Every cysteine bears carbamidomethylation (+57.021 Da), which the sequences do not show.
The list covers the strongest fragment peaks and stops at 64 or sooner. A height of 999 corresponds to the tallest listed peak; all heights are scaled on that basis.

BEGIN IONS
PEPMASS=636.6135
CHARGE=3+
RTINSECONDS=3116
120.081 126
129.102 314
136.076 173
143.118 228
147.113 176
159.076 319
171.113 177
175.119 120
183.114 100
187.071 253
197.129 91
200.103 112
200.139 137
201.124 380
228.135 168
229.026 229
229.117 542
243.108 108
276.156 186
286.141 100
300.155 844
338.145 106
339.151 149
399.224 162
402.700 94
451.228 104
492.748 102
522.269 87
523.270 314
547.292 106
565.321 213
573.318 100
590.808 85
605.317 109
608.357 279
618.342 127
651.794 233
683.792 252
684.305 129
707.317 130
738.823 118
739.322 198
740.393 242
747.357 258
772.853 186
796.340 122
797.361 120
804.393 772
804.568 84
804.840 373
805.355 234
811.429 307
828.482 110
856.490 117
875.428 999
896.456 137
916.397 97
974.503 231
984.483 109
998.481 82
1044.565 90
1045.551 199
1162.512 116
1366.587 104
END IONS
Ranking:
- DAINQGM(+15.99)DEELERDEK - fairly high
Mods: oxidation on M7 | Chemical formula: C75H122N22O34S | Calculated monoisotopic mass: 1906.8215 Da | Bond coverage: 7 of 15 | Protein match: Pyruvate dehydrogenase E1 component subunit beta, mitochondrial (PDHB, P11177) | Protein positions: 37-52 | Organism: Homo sapiens | Precursor neutral mass: 1906.819 Da | Order taken from the database: D1-A2, N4-Q5, G6-M7, D8-E12, R13-D14
Interpreted peaks: y1 (147.113); y2 (276.156); y4 (547.292); y9 (1162.512); y11 (1366.587); y11^2+ (683.792); y13^2+ (804.840); b2 (187.071); b3 (300.155); y1-H2O (129.102); y11-CH4SO^2+ (651.794); y12-H2O^2+ (738.823); y13-NH3^2+ (796.340); a2 (159.076); y12-H2O^2+ M+1 (739.322)
Probable second peptide in the scan: DLAVAGPEM(+15.99)QVK, 2+, precursor 637.33. Ions: b2 (229.117); b4 (399.224); y7 (804.393); y8 (875.428); y9 (974.503)

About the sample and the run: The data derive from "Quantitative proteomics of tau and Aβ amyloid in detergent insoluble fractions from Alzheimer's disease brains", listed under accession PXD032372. Sample source (organism): Homo sapiens. Conditions of this sample: material: frontal cortex; clinical group: Alzheimer's disease. Protein cleavage by trypsin. Instrument = Orbitrap Eclipse; fragmentation = HCD.